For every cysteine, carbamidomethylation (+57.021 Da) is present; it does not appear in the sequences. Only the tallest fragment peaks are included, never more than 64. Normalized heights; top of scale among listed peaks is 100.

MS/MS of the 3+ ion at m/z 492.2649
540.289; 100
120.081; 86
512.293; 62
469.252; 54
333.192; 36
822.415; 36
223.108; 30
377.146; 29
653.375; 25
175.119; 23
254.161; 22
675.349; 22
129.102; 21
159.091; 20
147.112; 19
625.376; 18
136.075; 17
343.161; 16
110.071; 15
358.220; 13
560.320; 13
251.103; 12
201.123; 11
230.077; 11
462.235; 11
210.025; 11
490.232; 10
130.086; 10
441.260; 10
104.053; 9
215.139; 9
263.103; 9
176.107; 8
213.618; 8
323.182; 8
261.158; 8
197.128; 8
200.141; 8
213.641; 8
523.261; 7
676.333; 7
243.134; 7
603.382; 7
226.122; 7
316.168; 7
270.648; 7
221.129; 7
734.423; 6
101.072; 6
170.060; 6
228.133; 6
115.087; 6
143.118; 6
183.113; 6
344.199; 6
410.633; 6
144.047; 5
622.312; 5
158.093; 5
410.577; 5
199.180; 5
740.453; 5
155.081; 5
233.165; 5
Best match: RPSQALFDNLWK (confidence 99%)
PTMs: none; Formula: C68H103N19O18; Precursor error: +0.0 ppm; Source protein: NAD(P)H-hydrate epimerase (DPMN_032127, A0A9D4M166); Neutral mass: 1473.773 Da; Residues whose order the peaks leave open: R1-P2, S3-Q4, N9-L10
Annotation: y1 147.112; y2 333.192; y4 560.320; y5 675.349; y6 822.415; b2 254.161; b4 469.252; b5 540.289; b5 2+ 270.648; b6 653.375; y1-H2O 129.102; y1-NH3 130.086; y2-NH3 316.168; b3-H2O 323.182; b4-H2O 2+ 226.122; b5-NH3 523.261; a4 441.260; a5 512.293; a6 625.376; int(NL-CO) 200.141; int(NL) 228.133; int(DN) 230.077; int(LF-CO) 233.165; int(LF) 261.158; int(FD) 263.103; int(DNL) 343.161; int(FDN) 377.146; int(LFDN) 490.232; imm. Q 101.072; imm. F 120.081; imm. W 159.091

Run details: Species of origin: Dreissena rostriformis bugensis. Conditions of this sample: material: digestive gland. Digestion was done with trypsin. These spectra were measured on Q Exactive HF-X.